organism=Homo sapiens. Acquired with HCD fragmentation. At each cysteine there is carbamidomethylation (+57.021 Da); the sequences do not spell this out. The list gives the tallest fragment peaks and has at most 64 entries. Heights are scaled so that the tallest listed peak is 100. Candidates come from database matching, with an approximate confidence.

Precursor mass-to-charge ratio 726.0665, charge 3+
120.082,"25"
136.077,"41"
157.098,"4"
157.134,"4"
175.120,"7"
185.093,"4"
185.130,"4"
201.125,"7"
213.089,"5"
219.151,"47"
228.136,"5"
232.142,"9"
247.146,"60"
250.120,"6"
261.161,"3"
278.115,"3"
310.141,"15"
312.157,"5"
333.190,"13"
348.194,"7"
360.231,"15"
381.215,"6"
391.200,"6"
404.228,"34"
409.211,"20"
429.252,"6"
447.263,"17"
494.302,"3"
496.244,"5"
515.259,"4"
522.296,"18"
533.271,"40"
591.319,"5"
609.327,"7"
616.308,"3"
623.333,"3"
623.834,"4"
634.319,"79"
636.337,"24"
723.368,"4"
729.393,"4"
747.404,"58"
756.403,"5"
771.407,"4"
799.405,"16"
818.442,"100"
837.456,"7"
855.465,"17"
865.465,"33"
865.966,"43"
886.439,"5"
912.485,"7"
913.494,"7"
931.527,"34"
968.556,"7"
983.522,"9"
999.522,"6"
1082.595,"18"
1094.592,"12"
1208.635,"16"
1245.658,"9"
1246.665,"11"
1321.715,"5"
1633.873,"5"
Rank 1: VFLSPPDVINYLALTEATGR
Estimated confidence: 99%
Modified residues: none; Molecular formula: C100H158N24O30; Mass error: +9.2 ppm; Matched intensity: 90%; Bonds covered: 16 of 19; Protein match: Pleckstrin homology domain-containing family S member 1 (PLEKHS1, Q5SXH7); Location: 323-342; Species: Homo sapiens; Observed mass: 2175.178 Da; Order not fixed by the main ion series: V1-F2, P5-D7
Labelled peaks: 175.12 y1, 232.14 y2, 333.19 y3, 404.23 y4, 533.27 y5, 634.32 y6, 747.40 y7, 818.44 y8, 931.53 y9, 1094.59 y10, 1208.64 y11, 1321.72 y12, 865.47 y16 2+, 247.15 b2, 360.23 b3, 447.26 b4, 756.40 b7, 855.47 b8, 968.56 b9, 1082.60 b10, 1245.66 b11, 515.26 y5-H2O, 616.31 y6-H2O, 729.39 y7-H2O, 429.25 b4-H2O, 837.46 b8-H2O, 219.15 a2, 157.10 int SP-CO, 157.13 int LA-CO, 185.09 int SP, 185.13 int LA, 201.13 int LS, 213.09 int PD, 228.14 int IN, 250.12 int NY-CO, 261.16 int FL, 278.12 int NY, 310.14 int PPD, 312.16 int PDV, 348.19 int FLS, 391.20 int INY, 409.21 int PPDV, 522.30 int PPDVI, 636.34 int PPDVIN, 120.08 immonium F, 136.08 immonium Y, 865.97 y16 2+ isotope, 1246.67 b11 isotope